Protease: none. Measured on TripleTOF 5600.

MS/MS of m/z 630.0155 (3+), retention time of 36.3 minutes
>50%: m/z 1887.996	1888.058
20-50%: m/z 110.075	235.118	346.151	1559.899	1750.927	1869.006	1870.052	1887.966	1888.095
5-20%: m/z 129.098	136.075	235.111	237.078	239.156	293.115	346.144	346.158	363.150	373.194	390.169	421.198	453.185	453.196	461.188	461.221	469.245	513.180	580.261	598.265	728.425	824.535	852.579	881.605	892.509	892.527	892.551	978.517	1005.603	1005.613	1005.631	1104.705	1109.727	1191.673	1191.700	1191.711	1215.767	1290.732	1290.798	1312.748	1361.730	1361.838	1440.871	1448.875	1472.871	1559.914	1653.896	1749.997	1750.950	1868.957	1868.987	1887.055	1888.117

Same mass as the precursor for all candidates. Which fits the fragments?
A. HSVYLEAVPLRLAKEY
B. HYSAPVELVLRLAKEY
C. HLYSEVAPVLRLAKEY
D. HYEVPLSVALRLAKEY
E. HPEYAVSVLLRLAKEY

E. The counts of b and y ions that match are 2 for A, 3 for B, 2 for C, 2 for D and 10 for E.

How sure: near certain, 99%
Explained peaks: 110.075: a1+, 136.075: Imm-Y, 235.118: b2+, 293.115: y2-H2O+, 346.151: b3-H2O+, 390.169: int PEY, 421.198: y3-H2O+, 580.261: b5-H2O+, 598.265: b5+, 892.527: y7+, 978.517: b9-H2O+, 1005.613: y8+, 1104.705: y9+, 1191.711: y10+, 1290.798: y11+, 1361.730: b12-NH3+, 1361.838: y12+, 1559.899: b14-H2O+, 1653.896: y14+, 1750.950: y15+, 1888.058: precursor+